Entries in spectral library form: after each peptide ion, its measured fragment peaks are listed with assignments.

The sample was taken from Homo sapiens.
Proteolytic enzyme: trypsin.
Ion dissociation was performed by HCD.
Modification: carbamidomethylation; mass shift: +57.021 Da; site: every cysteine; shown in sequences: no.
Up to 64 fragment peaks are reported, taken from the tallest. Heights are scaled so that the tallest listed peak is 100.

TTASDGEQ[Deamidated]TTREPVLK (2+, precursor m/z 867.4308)
124.681 11.9, 129.102 23.2 (y1-H2O), 130.086 43.3 (y1-NH3), 138.055 24.0,
147.113 36.1 (y1), 175.107 24.3 (a2), 185.092 42.6 (b2-H2O), 203.102 27.1 (b2),
204.086 13.2, 256.129 38.7 (b3-H2O), 260.196 95.9 (y2), 318.666 15.5,
351.553 15.2, 456.318 96.3 (y4), 458.498 20.8, 468.935 18.6,
629.835 100.0 (y11++), 675.299 21.4, 730.862 25.6 (y13++), 766.387 41.5 (y14++),
843.517 25.6, 845.408 31.7, 858.423 85.2 (parent-H2O++), 943.557 82.8 (y8),
1072.596 78.0 (y9), 1094.788 22.4, 1113.820 24.1, 1258.661 75.6 (y11),
1278.542 71.6 (b12), 1460.732 31.3 (y13), 1474.670 77.5 (b14), 1508.391 24.7
How sure: 99%

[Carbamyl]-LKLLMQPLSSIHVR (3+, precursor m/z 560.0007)
120.081 33.8, 127.087 18.3, 129.103 12.0 (a1), 136.076 17.6,
149.075 4.3, 169.134 9.9, 175.119 19.1 (y1), 183.149 14.0 (internal-PL-CO),
191.117 3.9, 195.137 3.1, 199.180 12.4 (internal-LL-CO), 200.103 2.9,
201.124 7.9 (internal-LS), 211.144 4.3 (internal-PL), 213.148 4.1, 217.136 5.1,
227.176 16.7 (internal-LL), 229.118 3.0, 235.144 3.3, 241.143 9.2,
242.185 3.3 (internal-KL), 260.106 11.7 (internal-MQ), 268.165 21.4 (b2-NH3), 274.188 4.9 (y2),
285.192 32.3 (b2), 298.176 4.1 (internal-PLS), 303.118 4.4, 313.188 3.6 (b5-NH3++),
334.141 3.5, 349.701 4.0 (y6++), 373.189 5.1 (internal-LMQ), 381.249 12.5 (b3-NH3),
385.734 3.4 (b6++), 398.275 27.7 (b3), 399.273 2.9, 411.247 16.6 (y3),
425.214 3.3 (internal-SSIH), 426.271 4.0, 454.769 21.1 (y8++), 494.333 2.9 (b4-NH3),
509.796 11.7 (y9-H2O++), 510.290 22.9 (y9-NH3++), 511.360 23.2 (b4), 515.298 3.9,
523.250 2.8, 524.333 5.0 (y4), 529.315 3.1, 566.800 7.6,
611.364 19.2 (y5), 635.341 3.3, 642.396 8.6 (b5), 674.405 3.5,
698.395 76.6 (y6), 753.428 8.2 (b6-NH3), 770.451 5.0, 811.479 18.9 (y7),
890.530 3.0, 892.503 3.5, 902.514 4.9, 908.530 100.0 (y8),
1019.562 4.6 (y9-NH3), 1036.598 4.7 (y9), 1037.583 4.0, 1167.626 3.9 (y10)
How sure: 99%